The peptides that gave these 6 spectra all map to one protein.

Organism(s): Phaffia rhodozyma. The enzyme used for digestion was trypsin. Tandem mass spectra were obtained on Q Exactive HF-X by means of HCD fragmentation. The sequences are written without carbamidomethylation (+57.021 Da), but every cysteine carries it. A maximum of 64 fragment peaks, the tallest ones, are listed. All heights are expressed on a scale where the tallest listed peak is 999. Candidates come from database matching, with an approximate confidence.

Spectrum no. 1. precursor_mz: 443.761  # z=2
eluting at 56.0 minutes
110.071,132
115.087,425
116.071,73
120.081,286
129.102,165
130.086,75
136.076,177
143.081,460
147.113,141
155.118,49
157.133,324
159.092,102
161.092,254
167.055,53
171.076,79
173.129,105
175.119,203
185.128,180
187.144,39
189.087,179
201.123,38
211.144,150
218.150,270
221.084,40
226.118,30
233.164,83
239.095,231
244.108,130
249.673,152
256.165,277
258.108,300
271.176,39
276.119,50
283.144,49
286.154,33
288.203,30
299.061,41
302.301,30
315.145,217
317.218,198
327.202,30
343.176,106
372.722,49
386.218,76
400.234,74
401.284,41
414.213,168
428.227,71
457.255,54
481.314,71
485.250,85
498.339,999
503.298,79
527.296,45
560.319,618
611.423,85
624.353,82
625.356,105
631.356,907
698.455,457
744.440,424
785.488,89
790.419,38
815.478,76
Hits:
1. AALAGWVAK: secure
Labelled peaks: 147.11 (y1) | 218.15 (y2) | 317.22 (y3) | 503.30 (y4) | 560.32 (y5) | 631.36 (y6) | 744.44 (y7) | 372.72 (y7^2+) | 815.48 (y8) | 143.08 (b2) | 256.17 (b3) | 327.20 (b4) | 129.10 (y1-H2O) | 130.09 (y1-NH3) | 201.12 (y2-NH3) | 115.09 (a2) | 315.15 (int(AGW)) | 343.18 (int(GWV)) | 414.21 (int(AGWV)) | 428.23 (int(LAGW)) | 159.09 (W immonium)

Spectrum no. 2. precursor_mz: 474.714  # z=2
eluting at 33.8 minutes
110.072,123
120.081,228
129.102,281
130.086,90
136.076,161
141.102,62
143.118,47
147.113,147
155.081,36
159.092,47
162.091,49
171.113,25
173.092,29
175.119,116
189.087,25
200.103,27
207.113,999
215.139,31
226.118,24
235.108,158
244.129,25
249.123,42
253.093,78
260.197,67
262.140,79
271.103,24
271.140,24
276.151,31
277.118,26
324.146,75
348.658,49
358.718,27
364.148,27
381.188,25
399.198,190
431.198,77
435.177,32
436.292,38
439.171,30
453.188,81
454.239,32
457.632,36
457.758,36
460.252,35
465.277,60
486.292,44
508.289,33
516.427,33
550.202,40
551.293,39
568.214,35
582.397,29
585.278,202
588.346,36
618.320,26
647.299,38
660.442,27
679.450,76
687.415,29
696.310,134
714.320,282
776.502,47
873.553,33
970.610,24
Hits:
1. SFEWHDK: secure
Labelled peaks: 147.11 (y1) | 262.14 (y2) | 399.20 (y3) | 585.28 (y4) | 714.32 (y5) | 431.20 (y6^2+) | 235.11 (b2) | 364.15 (b3) | 129.10 (y1-H2O) | 130.09 (y1-NH3) | 244.13 (y2-H2O) | 381.19 (y3-H2O) | 696.31 (y5-H2O) | 348.66 (y5-H2O^2+) | 207.11 (a2) | 249.12 (int(FE-CO)) | 253.09 (int(HD)) | 277.12 (int(FE)) | 324.15 (int(WH)) | 435.18 (int(EWH-H2O)) | 439.17 (int(WHD)) | 453.19 (int(EWH)) | 568.21 (int(EWHD)) | 110.07 (H immonium) | 120.08 (F immonium) | 159.09 (W immonium)

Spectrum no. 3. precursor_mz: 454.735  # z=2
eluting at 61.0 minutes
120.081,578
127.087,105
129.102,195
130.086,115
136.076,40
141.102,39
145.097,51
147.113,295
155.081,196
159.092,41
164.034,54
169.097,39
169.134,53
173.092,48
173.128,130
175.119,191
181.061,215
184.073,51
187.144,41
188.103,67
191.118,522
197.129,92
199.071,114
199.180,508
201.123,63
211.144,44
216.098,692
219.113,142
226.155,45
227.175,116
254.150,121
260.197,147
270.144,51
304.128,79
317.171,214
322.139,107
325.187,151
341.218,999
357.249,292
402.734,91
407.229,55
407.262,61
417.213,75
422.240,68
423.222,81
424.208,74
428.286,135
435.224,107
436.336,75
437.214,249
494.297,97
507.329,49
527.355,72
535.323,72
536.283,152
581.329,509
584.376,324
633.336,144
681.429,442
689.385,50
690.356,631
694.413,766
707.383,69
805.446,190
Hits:
1. AFGPVFDR: secure
Labelled peaks: 175.12 (y1) | 437.21 (y3) | 536.28 (y4) | 633.34 (y5) | 317.17 (y5^2+) | 690.36 (y6) | 219.11 (b2) | 191.12 (a2) | 254.15 (int(GPV)) | 120.08 (F immonium)
Likely also present: SQISSFLK (2+, m/z 455.26): 147.11 (y1) | 216.10 (b2) | 260.20 (y2) | 407.26 (y3) | 494.30 (y4) | 581.33 (y5) | 694.41 (y6)

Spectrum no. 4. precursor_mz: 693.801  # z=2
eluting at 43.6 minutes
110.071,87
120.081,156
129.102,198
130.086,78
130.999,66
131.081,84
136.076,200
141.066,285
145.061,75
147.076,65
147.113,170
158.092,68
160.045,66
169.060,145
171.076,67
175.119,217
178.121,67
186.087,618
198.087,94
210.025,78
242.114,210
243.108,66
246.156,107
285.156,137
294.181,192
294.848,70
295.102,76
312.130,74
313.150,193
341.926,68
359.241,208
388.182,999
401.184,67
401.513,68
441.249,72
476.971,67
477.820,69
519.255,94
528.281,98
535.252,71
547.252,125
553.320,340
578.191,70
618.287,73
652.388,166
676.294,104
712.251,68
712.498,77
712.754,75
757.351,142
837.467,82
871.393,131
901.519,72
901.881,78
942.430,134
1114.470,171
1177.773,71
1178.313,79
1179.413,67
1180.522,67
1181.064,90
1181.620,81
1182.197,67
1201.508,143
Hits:
1. ANSGDANNDSFFK: secure
Labelled peaks: 147.11 (y1) | 294.18 (y2) | 441.25 (y3) | 528.28 (y4) | 757.35 (y6) | 871.39 (y7) | 942.43 (y8) | 1114.47 (y10) | 1201.51 (y11) | 186.09 (b2) | 129.10 (y1-H2O) | 130.09 (y1-NH3) | 169.06 (b2-NH3) | 312.13 (b4-H2O) | 158.09 (a2) | 120.08 (F immonium)

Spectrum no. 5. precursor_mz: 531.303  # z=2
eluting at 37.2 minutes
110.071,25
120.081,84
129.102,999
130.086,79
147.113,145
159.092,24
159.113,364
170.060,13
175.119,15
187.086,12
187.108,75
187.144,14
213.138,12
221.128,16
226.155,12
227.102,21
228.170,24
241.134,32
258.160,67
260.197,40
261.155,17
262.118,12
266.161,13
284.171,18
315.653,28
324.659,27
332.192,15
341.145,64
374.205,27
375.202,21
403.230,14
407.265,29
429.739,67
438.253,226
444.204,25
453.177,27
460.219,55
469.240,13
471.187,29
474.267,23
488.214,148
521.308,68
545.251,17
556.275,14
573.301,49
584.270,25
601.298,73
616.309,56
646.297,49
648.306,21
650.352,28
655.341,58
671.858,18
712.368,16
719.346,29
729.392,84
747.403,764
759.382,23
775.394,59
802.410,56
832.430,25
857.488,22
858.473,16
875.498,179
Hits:
1. SVKPENFIK: secure
Labelled peaks: 147.11 (y1) | 260.20 (y2) | 407.27 (y3) | 521.31 (y4) | 261.16 (y4^2+) | 650.35 (y5) | 747.40 (y6) | 374.21 (y6^2+) | 875.50 (y7) | 438.25 (y7^2+) | 187.11 (b2) | 655.34 (b6) | 802.41 (b7) | 129.10 (y1-H2O) | 130.09 (y1-NH3) | 729.39 (y6-H2O) | 857.49 (y7-H2O) | 858.47 (y7-NH3) | 429.74 (y7-NH3^2+) | 159.11 (a2) | 226.16 (int(KP)) | 227.10 (int(PE)) | 228.17 (int(VK)) | 262.12 (int(NF)) | 341.15 (int(PEN)) | 375.20 (int(NFI)) | 469.24 (int(KPEN)) | 601.30 (int(PENFI)) | 120.08 (F immonium)
Likely also present: WVSDVAAAGGK (2+, m/z 530.78): 332.19 (y4) | 403.23 (y5) | 474.27 (y6) | 488.21 (b4) | 775.39 (y9)

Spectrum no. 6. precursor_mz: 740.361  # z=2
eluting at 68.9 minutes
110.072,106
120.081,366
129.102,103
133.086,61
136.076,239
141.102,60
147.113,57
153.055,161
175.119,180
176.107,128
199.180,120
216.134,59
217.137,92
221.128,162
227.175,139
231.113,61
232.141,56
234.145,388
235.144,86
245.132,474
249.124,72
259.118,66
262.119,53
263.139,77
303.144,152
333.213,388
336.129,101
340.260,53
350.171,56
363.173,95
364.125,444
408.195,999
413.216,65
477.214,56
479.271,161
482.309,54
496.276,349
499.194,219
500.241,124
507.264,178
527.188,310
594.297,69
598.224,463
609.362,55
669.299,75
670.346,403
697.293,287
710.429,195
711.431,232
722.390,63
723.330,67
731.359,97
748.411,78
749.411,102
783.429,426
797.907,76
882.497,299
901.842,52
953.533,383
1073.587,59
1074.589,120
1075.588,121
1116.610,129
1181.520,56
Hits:
1. (pyro)-QDHYAVLGLGHMR: secure
Labelled peaks: 175.12 (y1) | 500.24 (y4) | 670.35 (y6) | 783.43 (y7) | 882.50 (y8) | 953.53 (y9) | 364.13 (b3) | 527.19 (b4) | 598.22 (b5) | 697.29 (b6) | 336.13 (a3) | 499.19 (a4) | 669.30 (a6) | 731.36 (prec-H2O^2+) | 110.07 (H immonium) | 136.08 (Y immonium)

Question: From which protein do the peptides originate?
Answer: Zuotin and related molecular chaperones (DnaJ superfamily), contains DNA-binding domains (A0A0F7SL72).

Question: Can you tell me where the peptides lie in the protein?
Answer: QDHYAVLGLGHMR (106-118), ANSGDANNDSFFK (143-155), SVKPENFIK (189-197), AFGPVFDR (198-205), SFEWHDK (243-249), AALAGWVAK (436-444).

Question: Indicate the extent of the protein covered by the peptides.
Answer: Of the 474 residues in the protein, the peptides cover 59, or 12%.